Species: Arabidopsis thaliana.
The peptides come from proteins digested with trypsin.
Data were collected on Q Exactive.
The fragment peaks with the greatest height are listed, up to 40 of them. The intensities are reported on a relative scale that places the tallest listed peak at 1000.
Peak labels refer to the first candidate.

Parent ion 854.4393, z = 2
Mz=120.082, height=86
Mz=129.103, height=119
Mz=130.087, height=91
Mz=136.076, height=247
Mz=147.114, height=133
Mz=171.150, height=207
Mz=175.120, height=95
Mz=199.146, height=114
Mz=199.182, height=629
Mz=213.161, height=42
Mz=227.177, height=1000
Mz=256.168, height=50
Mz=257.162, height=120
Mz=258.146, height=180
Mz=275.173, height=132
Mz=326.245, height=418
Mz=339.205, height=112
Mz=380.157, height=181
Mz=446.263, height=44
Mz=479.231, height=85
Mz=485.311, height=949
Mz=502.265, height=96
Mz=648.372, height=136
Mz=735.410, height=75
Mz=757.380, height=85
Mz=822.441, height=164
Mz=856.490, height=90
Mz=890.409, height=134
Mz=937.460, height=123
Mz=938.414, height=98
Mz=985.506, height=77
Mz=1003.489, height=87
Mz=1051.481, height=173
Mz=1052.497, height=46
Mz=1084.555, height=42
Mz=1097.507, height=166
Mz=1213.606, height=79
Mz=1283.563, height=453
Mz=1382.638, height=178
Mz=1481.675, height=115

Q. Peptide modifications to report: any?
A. Yes, this peptide has carbamidomethylation on C7.

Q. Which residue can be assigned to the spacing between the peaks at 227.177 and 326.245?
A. The residue mass of valine (V) is 99.068, which matches the gap of 99.068.

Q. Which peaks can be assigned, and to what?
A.
147.114,y1
275.173,y2
485.311,y4
648.372,y5
735.410,y6
822.441,y7
937.460,y8
1097.507,y9
1283.563,y11
1382.638,y12
227.177,b2
326.245,b3
129.103,y1-H2O
130.087,y1-NH3
257.162,y2-H2O
258.146,y2-NH3
199.182,a2
171.150,int. VV-CO
199.146,int. VV
213.161,int. IV
256.168,int. VVG
339.205,int. PIQ
502.265,int. YPIQ
136.076,Imm-Y

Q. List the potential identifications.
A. IIVVGEC(+57.02)DSSYPIQK (99%)